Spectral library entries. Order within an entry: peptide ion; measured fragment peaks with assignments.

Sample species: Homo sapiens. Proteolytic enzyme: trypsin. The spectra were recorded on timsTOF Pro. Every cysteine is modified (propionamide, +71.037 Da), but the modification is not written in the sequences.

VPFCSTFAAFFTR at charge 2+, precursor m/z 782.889
337.188 5.9, 344.196 13.7 [b3], 369.178 15.6, 391.183 8.0, 401.185 5.6, 419.177 16.1 [internal PFC], 423.235 23.9 [y3], 482.264 7.1, 487.301 10.8, 488.238 14.6
490.245 7.3 [a4], 500.257 7.1, 500.283 5.5, 506.208 8.2 [internal PFCS], 518.241 16.6 [b4], 570.308 19.0 [y4], 571.302 7.1, 596.334 6.5, 605.276 9.8 [b5], 606.289 5.8
641.341 22.5 [y5], 685.330 6.4, 698.376 17.3, 712.380 31.4 [y6], 715.343 6.9, 733.351 100.0 [y12 2+], 765.429 17.5, 774.383 9.5 [prec-NH3 2+], 825.360 6.5, 859.450 32.6 [y7]
878.510 8.4, 960.496 31.6 [y8], 973.464 12.2, 974.520 8.1, 995.592 8.1, 1047.523 66.8 [y9], 1087.598 9.5, 1104.501 20.4, 1221.570 53.3 [y10], 1368.636 23.8 [y11]
ID confidence: 0.99

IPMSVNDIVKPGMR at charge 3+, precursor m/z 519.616
343.160 7.8 [internal NDI], 373.210 29.9, 400.747 8.3 [y7 2+], 414.236 10.8, 416.180 19.8 [internal SVND], 443.206 8.2 [y4-NH3], 460.233 100.0 [y4], 462.762 19.6, 481.919 16.3 [y13 3+], 485.248 7.4
493.262 11.2, 510.273 10.5 [b5-H2O], 515.281 19.9 [y9 2+], 529.251 23.3, 536.330 7.5, 542.269 9.4, 547.218 12.1, 550.269 11.2, 564.814 10.4 [y10 2+], 588.330 66.5 [y5]
608.328 40.1 [y11 2+], 626.251 7.6, 644.271 25.0 [internal PMSVND], 657.344 10.3, 673.853 26.7 [y12 2+], 674.350 40.4 [y12 2+ 13C], 674.838 8.3, 687.397 54.3 [y6], 689.393 18.5, 757.349 16.8 [b7]
783.451 9.9 [y7-NH3], 800.479 33.1 [y7], 802.481 10.3, 804.403 9.6, 827.468 37.8, 864.406 7.2, 915.508 31.8 [y8], 918.450 21.1, 989.481 16.8, 1029.550 30.4 [y9]
ID confidence: 0.99

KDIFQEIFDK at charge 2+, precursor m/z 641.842
294.186 32.7, 357.213 44.1 [b3], 398.187 21.0, 409.208 58.0 [y3], 490.270 20.0, 511.773 19.9, 512.285 26.6, 545.303 60.8, 569.299 56.9, 573.306 19.4
577.262 50.3, 597.301 19.6, 609.832 20.5, 627.312 19.6, 628.336 24.5, 632.342 32.1 [b5], 633.329 91.3 [prec-NH3 2+], 651.334 32.5 [y5], 658.384 25.8, 690.341 57.9
690.363 20.3, 703.353 28.7, 710.899 24.9, 761.384 47.7 [b6], 779.396 63.2 [y6], 811.447 44.4, 825.444 25.4, 857.518 50.4, 864.419 19.7, 874.467 22.1 [b7]
921.486 28.0, 926.459 69.9 [y7], 939.503 29.0, 970.599 23.5, 985.536 22.2, 994.523 21.7, 1025.438 21.4, 1040.546 58.6, 1136.563 28.6 [b9], 1154.576 100.0 [y9]
ID confidence: 0.99